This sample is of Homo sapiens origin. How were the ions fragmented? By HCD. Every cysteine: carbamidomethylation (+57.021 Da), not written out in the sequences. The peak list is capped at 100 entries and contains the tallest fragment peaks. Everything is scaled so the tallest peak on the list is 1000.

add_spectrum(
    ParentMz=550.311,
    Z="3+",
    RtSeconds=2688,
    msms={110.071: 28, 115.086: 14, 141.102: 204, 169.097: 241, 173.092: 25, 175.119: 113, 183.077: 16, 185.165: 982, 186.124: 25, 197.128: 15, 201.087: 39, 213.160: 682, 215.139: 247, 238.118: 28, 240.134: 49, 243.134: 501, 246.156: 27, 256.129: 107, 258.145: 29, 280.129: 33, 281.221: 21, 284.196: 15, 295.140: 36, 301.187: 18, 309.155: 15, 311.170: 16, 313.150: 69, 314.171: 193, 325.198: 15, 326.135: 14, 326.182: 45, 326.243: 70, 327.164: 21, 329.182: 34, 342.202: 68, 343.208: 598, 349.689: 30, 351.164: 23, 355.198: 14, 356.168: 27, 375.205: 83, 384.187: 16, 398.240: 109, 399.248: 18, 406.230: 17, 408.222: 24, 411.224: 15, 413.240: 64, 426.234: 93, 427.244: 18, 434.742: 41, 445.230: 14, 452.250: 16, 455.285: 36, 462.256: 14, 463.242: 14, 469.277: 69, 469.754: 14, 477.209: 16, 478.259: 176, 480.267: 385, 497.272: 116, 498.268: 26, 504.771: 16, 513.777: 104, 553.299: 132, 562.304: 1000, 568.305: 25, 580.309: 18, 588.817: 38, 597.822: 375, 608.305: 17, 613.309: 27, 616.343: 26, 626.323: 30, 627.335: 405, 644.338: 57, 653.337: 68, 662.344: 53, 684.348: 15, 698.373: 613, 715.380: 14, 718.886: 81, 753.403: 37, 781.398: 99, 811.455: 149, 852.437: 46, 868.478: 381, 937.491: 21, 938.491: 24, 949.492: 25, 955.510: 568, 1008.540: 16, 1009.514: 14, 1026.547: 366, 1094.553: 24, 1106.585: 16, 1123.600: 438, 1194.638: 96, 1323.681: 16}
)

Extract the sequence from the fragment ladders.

The neutral mass is 1647.911 Da for the 3+ precursor at m/z 550.311.

The y series is read from the C-terminus and starts from water plus a proton (19.018):
y1 175.119: +156.101 = R
y2 246.156: +71.037 = A
y3 343.208: +97.052 = P
y4 480.267: +137.059 = H
y5 627.335: +147.068 = F
y6 698.373: +71.038 = A
y7 811.455: +113.082 = L/I
y8 868.478: +57.023 = G
y9 955.510: +87.032 = S
y10 1026.547: +71.037 = A
y11 1123.600: +97.053 = P
y12 1194.638: +71.038 = A
y13 1323.681: +129.043 = E
MH+ exceeds the last y ion by 325.24, corresponding to a gap, left open

b ions in order from the N-terminus, measured from a proton (1.007):
b2 213.160: +212.153 = tentatively L/I + V, order unknown
b3 326.243: +113.083 = L/I
b4 455.285: +129.042 = E

Partial sequence: {212.153}LEAPASGLAFHPAR. Leu and Ile weigh the same, so both are written L.

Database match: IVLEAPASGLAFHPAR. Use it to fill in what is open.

The gap of 212.153 is IV, calculated 212.152.
Whole peptide: calculated 1647.910 Da, measured 1647.911.

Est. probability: 0.99
Peak identities:
imm H 110.07
AP-CO internal 141.10
AP internal 169.10
EA-CO internal 173.09
y1 175.12
EA-H2O internal 183.08
a2 185.17
EA internal 201.09
b2 213.16
LE-CO internal 215.14
PAS-H2O internal 238.12
APA internal 240.13
LE internal 243.13
y2 246.16
PAS internal 256.13
SGL internal 258.15
PASG internal 313.15
y5^2 314.17
y3-H2O 325.20
y3-NH3 326.18
b3 326.24
APAS internal 327.16
ASGL internal 329.18
VLE internal 342.20
y3 343.21
y6^2 349.69
y7^2 406.23
LEAP internal 411.22
VLEA internal 413.24
y8-NH3^2 426.23
y8^2 434.74
b4 455.29
y4-H2O 462.26
y4-NH3 463.24
y9^2 478.26
y4 480.27
PASGLA internal 497.27
y10-H2O^2 504.77
y10^2 513.78
y11-H2O^2 553.30
y11^2 562.30
y12-H2O^2 588.82
y12^2 597.82
y5 627.34
y13-H2O^2 653.34
y13^2 662.34
y6 698.37
y14^2 718.89
y7 811.46
y8 868.48
y9-H2O 937.49
y9-NH3 938.49
y9 955.51
y10-H2O 1008.54
y10-NH3 1009.51
y10 1026.55
y11 1123.60
y12 1194.64
y13 1323.68